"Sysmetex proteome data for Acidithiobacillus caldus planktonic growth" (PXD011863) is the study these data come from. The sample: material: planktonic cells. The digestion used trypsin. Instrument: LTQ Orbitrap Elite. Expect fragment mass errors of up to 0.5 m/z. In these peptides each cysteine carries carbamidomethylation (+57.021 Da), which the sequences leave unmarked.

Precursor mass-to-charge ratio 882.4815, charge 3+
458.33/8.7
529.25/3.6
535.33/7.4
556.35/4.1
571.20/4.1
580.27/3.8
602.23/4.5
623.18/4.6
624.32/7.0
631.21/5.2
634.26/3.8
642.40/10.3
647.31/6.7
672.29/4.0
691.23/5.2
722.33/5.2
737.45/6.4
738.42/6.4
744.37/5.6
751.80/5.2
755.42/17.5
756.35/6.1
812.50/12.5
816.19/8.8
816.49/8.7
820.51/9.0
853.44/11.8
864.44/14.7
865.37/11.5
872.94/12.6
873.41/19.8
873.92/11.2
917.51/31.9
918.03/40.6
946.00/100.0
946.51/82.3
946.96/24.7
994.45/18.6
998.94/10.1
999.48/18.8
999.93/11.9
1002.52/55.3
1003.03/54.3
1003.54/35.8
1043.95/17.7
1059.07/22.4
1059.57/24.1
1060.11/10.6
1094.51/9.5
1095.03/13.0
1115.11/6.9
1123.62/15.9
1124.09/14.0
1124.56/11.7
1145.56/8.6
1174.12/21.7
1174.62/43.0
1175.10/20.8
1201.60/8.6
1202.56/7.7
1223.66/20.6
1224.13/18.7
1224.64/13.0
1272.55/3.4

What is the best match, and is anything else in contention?
AQVTELIGPIARPDDIHFVDTLPK - 0.99

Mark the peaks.
458.33 [y4], 529.25 [b5], 535.33 [y9^2], 556.35 [y5-NH3], 624.32 [b6-H2O], 631.21 [y17^3], 642.40 [b6], 672.29 [y6], 737.45 [b7-H2O], 738.42 [b7-NH3], 755.42 [b7], 756.35 [b7 iso1], 812.50 [b8 or y14^2], 816.49 [y22^3], 917.51 [y16^2], 946.00 [y17^2], 1002.52 [y18^2], 1059.57 [y19^2], 1095.03 [b20^2], 1123.62 [y20^2], 1145.56 [b21^2], 1174.62 [y21^2], 1201.60 [b22^2], 1223.66 [y22^2]